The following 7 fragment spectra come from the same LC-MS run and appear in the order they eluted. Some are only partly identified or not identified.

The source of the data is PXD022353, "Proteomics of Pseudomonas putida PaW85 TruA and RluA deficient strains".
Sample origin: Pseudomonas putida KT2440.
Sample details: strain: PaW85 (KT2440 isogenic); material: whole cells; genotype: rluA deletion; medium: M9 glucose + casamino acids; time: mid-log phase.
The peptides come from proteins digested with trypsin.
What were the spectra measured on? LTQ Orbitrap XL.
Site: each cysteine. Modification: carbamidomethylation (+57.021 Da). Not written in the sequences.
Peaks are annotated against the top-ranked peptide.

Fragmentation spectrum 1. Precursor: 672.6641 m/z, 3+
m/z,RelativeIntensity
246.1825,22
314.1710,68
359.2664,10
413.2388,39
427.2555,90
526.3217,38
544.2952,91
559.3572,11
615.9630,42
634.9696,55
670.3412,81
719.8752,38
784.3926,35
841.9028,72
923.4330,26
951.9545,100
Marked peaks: 559.36 is y_5, 544.30 is y_10++, 670.34 is y_12++, 719.88 is y_13++, 784.39 is y_14++, 841.90 is y_15++, 923.43 is y_16++, 615.96 is y_16+++, 951.95 is y_17++, 634.97 is y_17+++
Potential peptides:
1. LGYDEVHN[Deamidated]ARGEDGKNIK, probability 0.85
Cleavages seen: 8 of 17 | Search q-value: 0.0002

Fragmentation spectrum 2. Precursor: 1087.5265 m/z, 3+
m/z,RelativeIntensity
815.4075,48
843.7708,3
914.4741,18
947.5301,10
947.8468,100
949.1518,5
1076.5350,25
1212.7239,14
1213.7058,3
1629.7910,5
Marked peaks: 815.41 is b_15++, 1629.79 is prec++
Potential peptides:
1. RLFGEQQGDKTGQLAAGIYDQDASAATYQR via the M+2 peak, probability 0.20
2. RLFGEQQGDKTGQLAAGIYDQDASAATYQ[Deamidated]R via the M+1 peak, probability 0.10
3. RLFGEQQGDKTGQLAAGIYDQ[Deamidated]DASAATYQR via the M+1 peak, probability 0.10
A deamidated peptide is hard to tell from a heavier isotope of the unmodified one.

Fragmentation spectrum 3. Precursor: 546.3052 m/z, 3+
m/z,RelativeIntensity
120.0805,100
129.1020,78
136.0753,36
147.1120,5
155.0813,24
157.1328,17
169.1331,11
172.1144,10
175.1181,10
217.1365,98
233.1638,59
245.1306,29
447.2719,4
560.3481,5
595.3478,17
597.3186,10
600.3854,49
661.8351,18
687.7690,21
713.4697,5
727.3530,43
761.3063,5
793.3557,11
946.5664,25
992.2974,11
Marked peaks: 147.11 is y_1, 447.27 is y_4, 560.35 is y_5, 946.57 is y_9, 595.35 is y_12++, 245.13 is b_2, 129.10 is y_1-H2O, 217.14 is a_2
Potential peptides:
1. MLMASGVTTAIISGRK via the M+1 peak, probability 0.90
Cleavages seen: 6 of 15 | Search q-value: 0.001

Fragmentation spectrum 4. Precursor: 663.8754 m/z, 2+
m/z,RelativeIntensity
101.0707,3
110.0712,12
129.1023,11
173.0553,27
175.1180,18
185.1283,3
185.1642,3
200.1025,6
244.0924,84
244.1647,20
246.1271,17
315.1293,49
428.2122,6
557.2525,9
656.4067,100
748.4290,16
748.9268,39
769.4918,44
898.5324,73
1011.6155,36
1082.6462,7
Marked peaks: 175.12 is y_1, 656.41 is y_6, 769.49 is y_7, 898.53 is y_8, 1011.62 is y_9, 1082.65 is y_10, 173.06 is b_2, 244.09 is b_3, 315.13 is b_4, 428.21 is b_5, 557.25 is b_6, 185.13 is internal-AL, 200.10 is internal-GAA
Potential peptides:
1. DGAALELPVTLAR via the M+1 peak, probability 0.99
Cleavages seen: 7 of 12 | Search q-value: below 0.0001

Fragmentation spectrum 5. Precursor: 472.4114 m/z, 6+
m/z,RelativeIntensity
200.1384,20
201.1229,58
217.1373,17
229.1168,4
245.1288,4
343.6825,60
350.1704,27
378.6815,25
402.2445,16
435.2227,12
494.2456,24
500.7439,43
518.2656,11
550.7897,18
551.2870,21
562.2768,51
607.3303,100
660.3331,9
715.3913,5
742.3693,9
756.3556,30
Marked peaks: 402.24 is y_4, 562.28 is y_5, 350.17 is y_6++, 756.36 is y_7, 378.68 is y_7++, 435.22 is y_8++, 500.74 is y_9++, 200.14 is a_2
Potential peptides:
1. NITDHLAVLRPHCWLMIGHCGGLR via the M+3 peak, probability 0.80
2. N[Deamidated]ITDHLAVLRPHCWLMIGHCGGLR via the M+2 peak, probability 0.05
A deamidated peptide is hard to tell from a heavier isotope of the unmodified one.

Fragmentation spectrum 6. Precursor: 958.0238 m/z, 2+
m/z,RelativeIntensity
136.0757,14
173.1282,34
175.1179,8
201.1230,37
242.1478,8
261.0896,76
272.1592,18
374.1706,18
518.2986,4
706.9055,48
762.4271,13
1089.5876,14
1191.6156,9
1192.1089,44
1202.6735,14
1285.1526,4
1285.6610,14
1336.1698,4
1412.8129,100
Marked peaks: 175.12 is y_1, 518.30 is y_4, 1089.59 is y_9, 1202.67 is y_10, 1412.81 is y_12, 706.91 is y_12++, 261.09 is b_2, 374.17 is b_3, 762.43 is y_13-NH3++, 242.15 is internal-IQ
Potential peptides:
1. MEIQPILNTIKDLTER via the M+1 peak, probability 0.90
Cleavages seen: 7 of 15 | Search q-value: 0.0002

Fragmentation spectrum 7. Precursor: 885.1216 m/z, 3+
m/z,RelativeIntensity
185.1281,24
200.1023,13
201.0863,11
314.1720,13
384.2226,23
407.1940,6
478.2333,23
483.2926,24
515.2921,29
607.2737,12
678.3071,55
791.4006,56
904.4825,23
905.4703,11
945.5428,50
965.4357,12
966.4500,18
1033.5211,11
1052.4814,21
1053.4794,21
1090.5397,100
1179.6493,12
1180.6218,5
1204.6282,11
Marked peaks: 945.54 is y_9, 1179.65 is y_11, 201.09 is b_2, 314.17 is b_3
Potential peptides:
1. AELVESGFNEAVVQSFGATTDLLVR via the M+1 peak, probability 0.60
2. LAEQGAGTVQNAQQARSRVDQAQAR, probability 0.05
The evidence is split between these peptides.